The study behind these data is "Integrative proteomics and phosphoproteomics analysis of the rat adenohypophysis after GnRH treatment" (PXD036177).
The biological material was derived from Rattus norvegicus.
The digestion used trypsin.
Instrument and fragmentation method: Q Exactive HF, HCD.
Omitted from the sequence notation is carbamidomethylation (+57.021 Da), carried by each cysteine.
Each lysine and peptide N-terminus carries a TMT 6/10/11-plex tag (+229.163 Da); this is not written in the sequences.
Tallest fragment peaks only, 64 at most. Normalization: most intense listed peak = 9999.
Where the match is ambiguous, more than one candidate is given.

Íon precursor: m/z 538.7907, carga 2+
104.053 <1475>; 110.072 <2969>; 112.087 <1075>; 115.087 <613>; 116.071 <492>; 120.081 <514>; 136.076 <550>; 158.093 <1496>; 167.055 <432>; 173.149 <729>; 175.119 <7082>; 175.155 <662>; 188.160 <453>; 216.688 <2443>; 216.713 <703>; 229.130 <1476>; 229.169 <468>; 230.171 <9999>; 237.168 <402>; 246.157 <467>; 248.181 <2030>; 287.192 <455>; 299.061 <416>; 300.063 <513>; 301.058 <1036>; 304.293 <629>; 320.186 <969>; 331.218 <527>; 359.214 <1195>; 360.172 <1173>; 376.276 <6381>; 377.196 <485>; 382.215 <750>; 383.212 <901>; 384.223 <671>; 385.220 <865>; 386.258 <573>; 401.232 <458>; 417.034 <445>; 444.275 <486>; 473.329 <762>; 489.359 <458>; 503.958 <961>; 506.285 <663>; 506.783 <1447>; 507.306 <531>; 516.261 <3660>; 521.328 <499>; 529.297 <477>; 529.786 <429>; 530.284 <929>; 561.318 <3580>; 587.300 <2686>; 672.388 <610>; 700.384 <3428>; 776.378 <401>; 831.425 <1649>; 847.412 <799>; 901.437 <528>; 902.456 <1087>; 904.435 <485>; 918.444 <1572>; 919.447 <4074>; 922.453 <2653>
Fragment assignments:
ion	m/z
y1 +R	175.12
y2 +A	246.16
y3 +M	377.20
y5 +AI	561.32
b1 +G	287.19
b2 +N	401.23
b3 +D	516.26
b4 +A	587.30
b5 +I	700.38
b6 +M	831.43
b7 +A	902.46
y1-17	158.09
y2-17	229.13
y3-17	360.17
a5	672.39
parent-18^2	529.79
imm(M)	104.05
imm(R-17)	112.09
tag ion	230.17
Match: GNDAIMAR
Confidence: high
Also possible: none close
Elemental formula: C41[13C]4H78N13[15N]O14S | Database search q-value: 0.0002 | Protein: Cytoplasmic aconitate hydratase (Aco1, Q63270) | Location: 714-721 | Protein's organism: Rattus norvegicus